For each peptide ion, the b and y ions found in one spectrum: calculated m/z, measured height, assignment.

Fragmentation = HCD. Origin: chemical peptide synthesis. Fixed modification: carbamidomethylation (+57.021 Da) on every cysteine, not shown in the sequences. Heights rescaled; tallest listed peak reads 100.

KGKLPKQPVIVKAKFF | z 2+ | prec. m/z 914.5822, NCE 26
314.219 11 b3+
427.303 27 b4+
441.250 12 y3+
512.287 10 y4+
545.361 8 b10++
594.895 5 b11++
640.382 8 y5+
658.942 16 b12++
694.461 28 b13++
739.450 5 y6+
758.508 100 b14++
780.509 14 b7+
832.043 82 b15++
850.535 14 y15++
1048.655 12 y9+
1089.714 11 b10+
1188.783 16 b11+
1316.878 9 b12+
1401.862 19 y12+

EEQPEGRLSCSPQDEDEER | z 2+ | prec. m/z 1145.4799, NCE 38
175.119 70 y1+
259.092 17 b2+
304.162 53 y2+
433.204 100 y3+
548.231 24 y4+
677.274 93 y5+
839.360 52 y14++
1016.437 29 y17++
1017.412 34 y8+
1080.958 20 y18++
1104.444 16 y9+
1264.475 21 y10+
1351.507 40 y11+
1464.591 23 y12+
1613.686 59 b14+

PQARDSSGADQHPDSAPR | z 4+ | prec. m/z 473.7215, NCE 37
175.119 4 y1+
226.119 9 b2+
272.172 3 y2+
321.664 22 y6++
390.193 5 y7++
430.241 45 y4+
493.220 14 b10++
545.268 26 y5+
556.256 3 y16+++
557.250 6 b11++
598.942 9 y17+++
642.321 100 y6+
779.379 3 y7+
799.369 4 b8+
985.433 15 b10+
1113.492 6 b11+

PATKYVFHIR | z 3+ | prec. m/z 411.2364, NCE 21
169.097 17 b2+
175.119 7 y1+
199.624 1 b4++
213.135 11 y3++
270.145 4 b3+
281.155 4 b5++
286.669 15 y4++
288.203 15 y2+
330.689 13 b6++
336.203 5 y5++
398.240 5 b4+
404.224 7 b7++
417.735 9 y6++
425.262 38 y3+
472.753 10 b8++
481.782 14 y7++
529.295 1 b9++
532.306 74 y8++
561.303 6 b5+
567.825 100 y9++
572.330 41 y4+
660.372 5 b6+
671.399 13 y5+
807.440 3 b7+
834.462 26 y6+
962.557 1 y7+

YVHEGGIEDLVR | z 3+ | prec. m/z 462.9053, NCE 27
175.119 30 y1+
194.139 5 y3++
251.653 2 y4++
263.139 1 b2+
274.187 37 y2+
316.174 2 y5++
322.145 2 b6++
372.716 1 y6++
378.687 1 b7++
387.271 35 y3+
400.198 9 b3+
443.209 4 b8++
500.722 4 b9++
502.298 100 y4+
529.241 6 b4+
562.788 5 y10++
586.262 4 b5+
612.323 3 y11++
631.341 82 y5+
643.283 87 b6+
744.425 1 y6+
756.367 43 b7+
858.468 2 y8+
885.410 4 b8+
987.511 2 y9+
1000.437 7 b9+

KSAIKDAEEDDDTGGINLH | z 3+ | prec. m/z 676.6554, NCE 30
156.077 100 y1+
216.134 3 b2+
269.161 15 y2+
356.193 3 y7++
383.204 12 y3+
400.255 7 b4+
422.232 3 b8++
496.288 3 y4+
528.350 3 b5+
544.267 11 b10++
553.309 9 y5+
601.780 10 b11++
610.331 33 y6+
643.377 3 b6+
659.294 18 b12++
709.818 6 b13++
711.378 19 y7+
766.839 5 b15++
814.855 5 y15++
823.381 4 b16++
826.405 14 y8+
843.457 7 b8+
871.397 5 y16++
880.403 4 b17++
906.916 3 y17++
936.945 4 b18++
941.432 12 y9+
950.432 11 y18++
972.500 5 b9+
1056.459 7 y10+
1185.502 4 y11+

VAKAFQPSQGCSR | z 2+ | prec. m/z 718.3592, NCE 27
299.208 8 b3+
370.245 24 b4+
517.313 13 b5+
633.306 33 y11++
645.372 18 b6+
668.825 10 y12++
791.346 100 y7+
919.405 26 y8+
1066.474 45 y9+
1137.511 36 y10+

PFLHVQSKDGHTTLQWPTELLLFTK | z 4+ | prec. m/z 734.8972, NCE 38
147.113 66 y1+
245.128 100 b2+
248.160 54 y2+
358.213 25 b3+
395.229 72 y3+
495.271 64 b4+
508.313 59 y4+
531.316 40 y9++
594.340 46 b5+
621.397 33 y5+
623.820 19 b11++
722.398 24 b6+
724.868 20 b13++
734.481 30 y6+
781.410 39 b14++
809.430 18 b7+
845.439 43 b15++
863.524 40 y7+
938.479 17 b16++
964.571 51 y8+
1061.624 64 y9+

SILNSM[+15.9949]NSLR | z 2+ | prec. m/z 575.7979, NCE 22
175.119 6 y1+
201.123 53 b2+
288.203 3 y2+
314.207 19 b3+
362.176 1 y6++
375.235 4 y3+
419.198 6 y7++
428.250 6 b4+
475.740 100 y8++
489.278 6 y4+
515.282 2 b5+
532.282 3 y9++
636.313 6 y5+
662.318 1 b6+
723.345 21 y6+
776.361 1 b7+
837.388 40 y7+
863.393 1 b8+
950.472 37 y8+
976.477 1 b9+

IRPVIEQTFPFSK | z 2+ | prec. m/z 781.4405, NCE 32
147.113 15 y1+
234.145 61 y2+
270.192 24 b2+
354.724 3 b6++
381.213 11 y3+
418.753 5 b7++
466.314 5 b4+
469.277 13 b8++
478.266 100 y4+
542.811 3 b9++
579.398 11 b5+
591.338 3 b10++
625.334 12 y5+
646.848 3 y11++
664.872 1 b11++
708.440 16 b6+
724.898 2 y12++
726.382 4 y6+
836.499 13 b7+
854.441 2 y7+
937.547 30 b8+
983.483 4 y8+
1084.615 84 b9+
1096.567 3 y9+
1181.668 1 b10+
1195.636 1 y10+
1292.688 16 y11+
1328.736 16 b11+
1415.768 6 b12+

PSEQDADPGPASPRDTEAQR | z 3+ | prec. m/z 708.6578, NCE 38
175.119 5 y1+
185.092 5 b2+
252.132 1 y4++
303.178 1 y2+
314.135 3 b3+
374.215 4 y3+
442.193 2 b4+
486.746 1 y8++
503.257 1 y4+
530.263 1 y9++
557.220 2 b5+
604.305 5 y5+
614.307 2 y11++
628.257 1 b6+
642.818 2 y12++
691.345 100 y13++
703.321 1 b14++
719.332 1 y6+
743.284 2 b7+
748.858 1 y14++
784.377 3 y15++
841.890 3 y16++
905.919 1 y17++
970.441 1 y18++
1013.957 2 y19++

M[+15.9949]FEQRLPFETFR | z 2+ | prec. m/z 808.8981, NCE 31
175.119 53 y1+
295.111 9 b2+
322.187 9 y2+
423.235 40 y3+
424.154 8 b3+
533.296 5 y8++
552.278 5 y4+
597.325 100 y9++
661.846 5 y10++
699.346 7 y5+
708.313 8 b5+
735.380 19 y11++
796.399 69 y6+
821.397 14 b6+
909.483 32 y7+
1194.561 16 b9+
1295.609 7 b10+
1442.677 7 b11+